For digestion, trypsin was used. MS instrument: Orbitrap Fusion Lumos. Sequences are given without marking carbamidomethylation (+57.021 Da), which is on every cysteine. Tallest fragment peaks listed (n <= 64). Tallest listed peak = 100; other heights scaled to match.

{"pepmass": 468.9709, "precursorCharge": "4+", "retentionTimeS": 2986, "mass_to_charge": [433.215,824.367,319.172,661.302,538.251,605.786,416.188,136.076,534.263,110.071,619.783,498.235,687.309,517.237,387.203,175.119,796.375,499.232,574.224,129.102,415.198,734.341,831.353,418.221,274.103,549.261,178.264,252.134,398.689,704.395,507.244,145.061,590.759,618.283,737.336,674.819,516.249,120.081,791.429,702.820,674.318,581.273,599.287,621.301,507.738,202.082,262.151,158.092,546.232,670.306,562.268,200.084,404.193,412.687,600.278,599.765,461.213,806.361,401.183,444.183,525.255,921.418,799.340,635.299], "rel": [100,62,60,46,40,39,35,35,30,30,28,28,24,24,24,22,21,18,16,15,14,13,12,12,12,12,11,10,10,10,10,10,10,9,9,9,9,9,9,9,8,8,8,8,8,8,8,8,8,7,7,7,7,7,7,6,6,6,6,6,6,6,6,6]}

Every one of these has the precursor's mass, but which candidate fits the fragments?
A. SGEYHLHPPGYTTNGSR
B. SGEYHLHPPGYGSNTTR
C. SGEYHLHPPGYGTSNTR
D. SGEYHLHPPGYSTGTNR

A - SGEYHLHPPGYTTNGSR.

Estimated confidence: 99%
Annotated peaks: 110.071 -> imm(H), 136.076 -> imm(Y), 145.061 -> b2, 158.092 -> y1-NH3, 175.119 -> y1, 252.134 -> int PPG, 262.151 -> y2, 274.103 -> b3, 319.172 -> y3, 412.687 -> b7++, 415.198 -> int PPGY, 416.188 -> y4-NH3, 433.215 -> y4, 461.213 -> b8++, 516.249 -> y5-H2O, 517.237 -> y5-NH3, 525.255 -> y10++, 534.263 -> y5, 538.251 -> b10++, 546.232 -> a5, 574.224 -> b5, 618.283 -> y6-NH3, 619.783 -> b11++, 661.302 -> b12-H2O++, 670.306 -> b12++, 687.309 -> b6, 796.375 -> a7, 806.361 -> b15++, 824.367 -> b7, 921.418 -> b8